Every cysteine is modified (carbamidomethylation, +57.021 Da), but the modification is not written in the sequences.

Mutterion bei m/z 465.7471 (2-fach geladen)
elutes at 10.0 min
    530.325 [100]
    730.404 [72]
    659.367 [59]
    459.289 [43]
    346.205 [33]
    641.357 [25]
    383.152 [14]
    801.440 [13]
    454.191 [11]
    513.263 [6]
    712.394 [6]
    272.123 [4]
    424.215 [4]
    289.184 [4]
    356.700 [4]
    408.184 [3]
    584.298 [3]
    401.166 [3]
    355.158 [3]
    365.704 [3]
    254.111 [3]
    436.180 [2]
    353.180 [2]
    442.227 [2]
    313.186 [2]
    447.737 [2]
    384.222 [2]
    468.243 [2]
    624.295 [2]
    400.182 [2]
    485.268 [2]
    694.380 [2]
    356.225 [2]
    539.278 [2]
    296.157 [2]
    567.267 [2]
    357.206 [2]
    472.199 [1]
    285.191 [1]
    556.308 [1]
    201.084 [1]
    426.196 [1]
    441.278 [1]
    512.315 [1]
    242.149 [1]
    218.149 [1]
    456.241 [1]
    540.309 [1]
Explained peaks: b2 201.084, y2 218.149, int. ALG 242.149, b3-H2O 254.111, b3 272.123, y3 289.184, int. ALGA 313.186, y4 346.205, y8-H2O 2+ 356.700, y8 2+ 365.704, b4-H2O 383.152, b4 401.166, b5-H2O 454.191, y5 459.289, b5 472.199, y6 530.325, b6-H2O 567.267, b7-H2O 624.295, y7-H2O 641.357, y7 659.367, y8-H2O 712.394, y8 730.404, y9 801.440
Peptide matches:
#1 EAAEALGAAK	very high
Modifications: none
Precursor mass error: -2.3 ppm
Intensity explained: 88%
Bonds covered: 8 of 9
Observed mass: 929.480 Da

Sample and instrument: The sample under study is from Homo sapiens. Recorded for this sample: strain: HIEC-6; treatment: anti-Golm1 (GP73) antibody pull-down; extract: immunoprecipitation. The proteins underwent trypsin digestion. Note that the instrument was Bruker Daltonics timsTOF series.